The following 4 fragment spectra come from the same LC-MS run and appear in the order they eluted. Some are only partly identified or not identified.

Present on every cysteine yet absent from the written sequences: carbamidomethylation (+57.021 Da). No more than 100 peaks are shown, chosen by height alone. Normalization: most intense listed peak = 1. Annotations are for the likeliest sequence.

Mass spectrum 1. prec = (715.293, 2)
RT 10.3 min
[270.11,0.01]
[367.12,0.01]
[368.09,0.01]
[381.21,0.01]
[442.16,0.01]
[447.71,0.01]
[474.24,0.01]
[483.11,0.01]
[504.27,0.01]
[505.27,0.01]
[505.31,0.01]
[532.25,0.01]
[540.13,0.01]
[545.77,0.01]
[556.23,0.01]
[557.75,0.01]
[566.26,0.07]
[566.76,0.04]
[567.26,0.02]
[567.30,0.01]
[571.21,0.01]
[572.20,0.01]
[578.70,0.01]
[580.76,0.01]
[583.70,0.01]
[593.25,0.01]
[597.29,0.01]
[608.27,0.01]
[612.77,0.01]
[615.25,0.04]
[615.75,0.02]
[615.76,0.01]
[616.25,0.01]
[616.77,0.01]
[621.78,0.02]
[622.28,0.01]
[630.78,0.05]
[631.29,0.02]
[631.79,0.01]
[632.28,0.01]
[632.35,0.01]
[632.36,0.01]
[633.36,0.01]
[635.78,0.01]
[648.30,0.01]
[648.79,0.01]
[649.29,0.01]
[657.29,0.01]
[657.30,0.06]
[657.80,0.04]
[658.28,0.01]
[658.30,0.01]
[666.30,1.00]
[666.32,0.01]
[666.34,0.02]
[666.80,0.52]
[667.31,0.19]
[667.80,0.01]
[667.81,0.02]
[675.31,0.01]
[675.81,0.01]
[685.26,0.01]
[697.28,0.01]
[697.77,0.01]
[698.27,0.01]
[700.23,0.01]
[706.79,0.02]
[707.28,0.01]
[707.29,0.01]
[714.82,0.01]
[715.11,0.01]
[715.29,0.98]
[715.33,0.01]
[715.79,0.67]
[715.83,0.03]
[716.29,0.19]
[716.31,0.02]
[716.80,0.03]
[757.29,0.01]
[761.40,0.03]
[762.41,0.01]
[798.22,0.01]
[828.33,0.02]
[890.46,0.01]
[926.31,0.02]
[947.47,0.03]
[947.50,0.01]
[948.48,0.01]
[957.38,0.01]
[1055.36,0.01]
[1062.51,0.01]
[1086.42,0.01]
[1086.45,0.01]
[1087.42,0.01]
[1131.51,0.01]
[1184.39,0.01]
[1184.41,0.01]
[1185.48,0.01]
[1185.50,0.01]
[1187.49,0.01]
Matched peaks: 504.27 = y4 | 632.36 = y5 | 761.40 = y6 | 381.21 = y6^2 | 890.46 = y7 | 947.47 = y8 | 474.24 = y8^2 | 1062.51 = y9 | 615.25 = y10^2 | 368.09 = b3 | 483.11 = b4 | 540.13 = b5 | 798.22 = b7 | 926.31 = b8 | 1055.36 = b9 | 1184.41 = b10 | 1131.51 = y10-H3PO4 | 566.26 = y10-H3PO4^2 | 630.78 = y11-H3PO4^2 | 270.11 = b3-H3PO4 | 442.16 = b5-H3PO4 | 700.23 = b7-H3PO4 | 828.33 = b8-H3PO4 | 957.38 = b9-H3PO4 | 1086.42 = b10-H3PO4 | 583.70 = b10-H2O^2 | 1185.50 = b11-H3PO4 | 593.25 = b11-H3PO4^2 | 666.30 = precursor-H3PO4^2 | 706.79 = precursor-NH3^2 | 715.29 = precursor^2 | 566.76 = y10-H3PO4^2 M+1 | 567.26 = y10-H3PO4^2 M+2 | 615.75 = y10^2 M+1 | 616.25 = y10^2 M+2 | 631.29 = y11-H3PO4^2 M+1 | 631.79 = y11-H3PO4^2 M+2 | 666.80 = precursor-H3PO4^2 M+1 | 667.31 = precursor-H3PO4^2 M+2 | 667.80 = precursor-H3PO4^2 M+3 | 667.81 = precursor-H3PO4^2 M+3 | 707.28 = precursor-NH3^2 M+1 | 707.29 = precursor-NH3^2 M+1 | 715.79 = precursor^2 M+1 | 716.29 = precursor^2 M+2 | 716.80 = precursor^2 M+3 | 762.41 = y6 M+1 | 948.48 = y8 M+1 | 1087.42 = b10-H3PO4 M+1
Interpretation: AES(ph)DGEEKEEVK, probability 99%
Protein: Small subunit processome component 20 homolog (UTP20, O75691) | Location: 2599-2610

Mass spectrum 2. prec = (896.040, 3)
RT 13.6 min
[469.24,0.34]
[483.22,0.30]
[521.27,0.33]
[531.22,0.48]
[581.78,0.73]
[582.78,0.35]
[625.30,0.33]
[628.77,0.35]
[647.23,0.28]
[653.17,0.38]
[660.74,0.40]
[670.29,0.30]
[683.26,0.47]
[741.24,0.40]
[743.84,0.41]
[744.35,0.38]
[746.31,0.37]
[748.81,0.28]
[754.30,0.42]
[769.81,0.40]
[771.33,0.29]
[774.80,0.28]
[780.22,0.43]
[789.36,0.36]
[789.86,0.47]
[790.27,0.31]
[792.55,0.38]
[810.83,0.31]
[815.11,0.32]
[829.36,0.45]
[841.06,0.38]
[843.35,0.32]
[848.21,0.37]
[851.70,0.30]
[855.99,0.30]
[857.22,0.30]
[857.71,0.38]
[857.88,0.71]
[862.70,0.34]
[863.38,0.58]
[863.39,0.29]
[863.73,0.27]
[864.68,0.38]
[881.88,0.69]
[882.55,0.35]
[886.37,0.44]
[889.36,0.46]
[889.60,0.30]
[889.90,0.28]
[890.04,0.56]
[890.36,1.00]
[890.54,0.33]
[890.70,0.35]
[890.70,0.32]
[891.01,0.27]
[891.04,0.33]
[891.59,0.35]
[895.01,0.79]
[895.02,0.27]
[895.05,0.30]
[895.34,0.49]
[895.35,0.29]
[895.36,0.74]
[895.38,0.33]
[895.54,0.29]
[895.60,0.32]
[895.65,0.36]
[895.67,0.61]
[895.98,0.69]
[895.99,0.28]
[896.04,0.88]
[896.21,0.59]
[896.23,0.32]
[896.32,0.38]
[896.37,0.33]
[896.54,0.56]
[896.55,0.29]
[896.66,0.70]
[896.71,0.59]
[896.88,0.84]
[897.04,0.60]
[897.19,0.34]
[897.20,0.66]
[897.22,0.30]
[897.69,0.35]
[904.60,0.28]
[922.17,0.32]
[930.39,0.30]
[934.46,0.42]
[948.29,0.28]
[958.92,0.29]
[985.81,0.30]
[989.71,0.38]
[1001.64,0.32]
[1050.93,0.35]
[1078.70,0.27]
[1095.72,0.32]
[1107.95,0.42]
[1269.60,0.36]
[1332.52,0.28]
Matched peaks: 521.27 = y5 | 934.46 = y9 | 581.78 = y12^2 | 625.30 = y13^2 | 789.36 = y17^2 | 1050.93 = y23^2 | 1107.95 = y24^2 | 843.35 = y27^3 | 771.33 = b8 | 683.26 = b7-NH3 | 754.30 = b8-NH3 | 863.38 = precursor-H3PO4^3 | 890.04 = precursor-H2O^3 | 896.04 = precursor^3 | 789.86 = y17^2 M+1
Interpretation: ASPSENNAGGGS(ph)PSSGSGGNPTNTSGTTR, probability 45%; or ASPSENNAGGGSPSSGS(ph)GGNPTNTSGTTR, probability 20%; or ASPSENNAGGGSPS(ph)SGSGGNPTNTSGTTR, probability 15%; or ASPSENNAGGGSPSS(ph)GSGGNPTNTSGTTR, probability 10%
Localization is not certain.
Protein: SNF-related serine/threonine-protein kinase (SNRK, Q9NRH2) | Location: 596-624

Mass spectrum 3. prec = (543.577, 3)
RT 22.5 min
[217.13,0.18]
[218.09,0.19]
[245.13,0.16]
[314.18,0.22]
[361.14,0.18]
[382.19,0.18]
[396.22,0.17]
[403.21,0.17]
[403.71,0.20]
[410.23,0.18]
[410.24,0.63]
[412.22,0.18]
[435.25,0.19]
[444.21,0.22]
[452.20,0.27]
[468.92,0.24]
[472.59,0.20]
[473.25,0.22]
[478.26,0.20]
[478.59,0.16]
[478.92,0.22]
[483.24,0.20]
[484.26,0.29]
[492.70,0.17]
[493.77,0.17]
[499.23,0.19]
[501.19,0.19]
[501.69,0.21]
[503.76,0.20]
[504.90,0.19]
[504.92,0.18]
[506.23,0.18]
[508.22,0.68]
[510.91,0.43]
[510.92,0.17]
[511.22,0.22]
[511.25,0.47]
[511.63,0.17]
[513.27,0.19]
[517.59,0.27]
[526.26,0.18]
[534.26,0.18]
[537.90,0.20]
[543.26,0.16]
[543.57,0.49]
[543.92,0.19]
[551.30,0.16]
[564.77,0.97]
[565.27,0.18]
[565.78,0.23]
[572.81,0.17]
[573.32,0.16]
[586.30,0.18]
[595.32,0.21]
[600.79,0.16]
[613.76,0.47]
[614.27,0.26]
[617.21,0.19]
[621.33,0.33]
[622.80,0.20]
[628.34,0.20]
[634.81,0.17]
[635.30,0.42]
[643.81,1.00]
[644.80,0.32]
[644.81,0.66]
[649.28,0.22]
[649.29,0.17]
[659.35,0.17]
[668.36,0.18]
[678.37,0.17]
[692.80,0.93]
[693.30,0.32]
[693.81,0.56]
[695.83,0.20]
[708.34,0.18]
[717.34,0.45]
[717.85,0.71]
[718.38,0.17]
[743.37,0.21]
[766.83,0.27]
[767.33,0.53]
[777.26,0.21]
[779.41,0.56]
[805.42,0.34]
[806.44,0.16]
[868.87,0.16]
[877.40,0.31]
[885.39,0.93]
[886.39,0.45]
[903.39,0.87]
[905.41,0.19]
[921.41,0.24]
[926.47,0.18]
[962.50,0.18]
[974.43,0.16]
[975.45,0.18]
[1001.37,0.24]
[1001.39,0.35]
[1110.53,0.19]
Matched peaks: 444.21 = b5 | 903.39 = b9 | 452.20 = b9^2 | 245.13 = y2-NH3 | 628.34 = y6-H3PO4 | 885.39 = b9-H2O | 635.30 = b13-H3PO4^2 | 510.92 = precursor-H3PO4^3 | 537.90 = precursor-NH3^3 | 543.57 = precursor^3 | 886.39 = b9-H2O M+1
Interpretation: STSPAGQHHS(ph)PISSR, probability 20%; or MYM(ox)DRRCVYYR, probability 15%; or STS(ph)PAGQHHSPISSR, probability 5%

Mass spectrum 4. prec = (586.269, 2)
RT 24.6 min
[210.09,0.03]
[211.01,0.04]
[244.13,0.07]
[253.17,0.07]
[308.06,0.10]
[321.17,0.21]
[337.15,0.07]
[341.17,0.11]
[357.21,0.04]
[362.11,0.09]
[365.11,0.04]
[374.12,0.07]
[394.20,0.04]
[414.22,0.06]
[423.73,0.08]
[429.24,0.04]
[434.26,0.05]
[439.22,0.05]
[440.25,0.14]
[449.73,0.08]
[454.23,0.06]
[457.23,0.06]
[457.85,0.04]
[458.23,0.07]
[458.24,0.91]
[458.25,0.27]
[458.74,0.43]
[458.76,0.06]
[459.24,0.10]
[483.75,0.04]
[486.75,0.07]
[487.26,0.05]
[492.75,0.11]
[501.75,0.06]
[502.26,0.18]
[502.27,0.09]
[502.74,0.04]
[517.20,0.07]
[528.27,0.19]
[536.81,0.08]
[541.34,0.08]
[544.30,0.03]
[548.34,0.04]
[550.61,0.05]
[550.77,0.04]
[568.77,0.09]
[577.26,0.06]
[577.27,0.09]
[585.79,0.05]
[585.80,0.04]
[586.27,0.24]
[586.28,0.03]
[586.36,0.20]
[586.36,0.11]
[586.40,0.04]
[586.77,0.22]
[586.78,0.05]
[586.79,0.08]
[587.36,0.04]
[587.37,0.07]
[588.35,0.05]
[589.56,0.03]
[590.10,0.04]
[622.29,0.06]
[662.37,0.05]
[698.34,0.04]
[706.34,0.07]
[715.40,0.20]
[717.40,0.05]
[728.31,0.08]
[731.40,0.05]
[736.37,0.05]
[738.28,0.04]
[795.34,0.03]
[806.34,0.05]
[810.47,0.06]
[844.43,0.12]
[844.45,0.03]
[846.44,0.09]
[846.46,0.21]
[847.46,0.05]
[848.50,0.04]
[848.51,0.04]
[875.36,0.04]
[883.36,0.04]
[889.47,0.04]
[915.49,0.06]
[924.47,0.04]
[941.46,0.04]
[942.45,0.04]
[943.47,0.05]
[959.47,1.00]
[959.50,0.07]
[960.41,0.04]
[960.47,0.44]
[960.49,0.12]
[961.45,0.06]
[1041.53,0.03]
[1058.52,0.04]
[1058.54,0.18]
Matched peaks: 321.17 = y3 | 434.26 = y4 | 662.37 = y6 | 846.46 = y8 | 423.73 = y8^2 | 738.28 = b7 | 731.40 = y7-H2O | 915.49 = y9-H3PO4 | 458.24 = y9-H3PO4^2 | 501.75 = y10-H3PO4^2 | 308.06 = b3-H2O | 577.26 = precursor-H2O^2 | 458.74 = y9-H3PO4^2 M+1 | 459.24 = y9-H3PO4^2 M+2
Interpretation: ASS(ph)PSDIISSK, probability 98%
Protein: Zinc finger protein 608 (ZNF608, Q9ULD9) | Location: 962-972
Further peaks fit a co-eluting peptide: LVDEEPQLTK [z=2] - 457.23 = b4 | 586.27 = b5 | 586.36 = y5 | 844.43 = y7 | 924.47 = b8 | 959.47 = y8

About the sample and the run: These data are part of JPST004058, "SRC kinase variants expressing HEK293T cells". Species: Homo sapiens. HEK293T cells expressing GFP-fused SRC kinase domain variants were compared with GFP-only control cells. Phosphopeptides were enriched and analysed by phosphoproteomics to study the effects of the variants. The sample: strain: HEK293T; material: cell lysate; extract: TiO2 phosphopeptide enrichment. Digestion of the proteins employed trypsin.